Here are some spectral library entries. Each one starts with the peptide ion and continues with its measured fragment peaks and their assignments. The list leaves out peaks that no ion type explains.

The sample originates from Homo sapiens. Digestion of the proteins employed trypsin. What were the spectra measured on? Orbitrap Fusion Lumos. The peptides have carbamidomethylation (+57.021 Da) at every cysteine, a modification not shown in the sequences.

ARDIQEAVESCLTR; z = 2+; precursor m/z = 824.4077
158.09 | 12 = y1-NH3
175.12 | 69 = y1
211.12 | 31 = b2-NH3
228.14 | 19 = b2
259.14 | 20 = y2-NH3
326.14 | 55 = b3-NH3
343.17 | 32 = b3
372.22 | 12 = y3-NH3
636.31 | 49 = y5
695.35 | 20 = b6-H2O
713.35 | 36 = b6
784.39 | 14 = b7
815.90 | 54 = parent-NH3(2+)
864.42 | 26 = y7
883.47 | 25 = b8
935.46 | 62 = y8
994.49 | 100 = b9-H2O
1012.50 | 36 = b9
1064.49 | 47 = y9
1175.52 | 20 = y10-NH3
1192.55 | 44 = y10
1305.64 | 41 = y11
1420.68 | 34 = y12
Conf.: near certain, 99%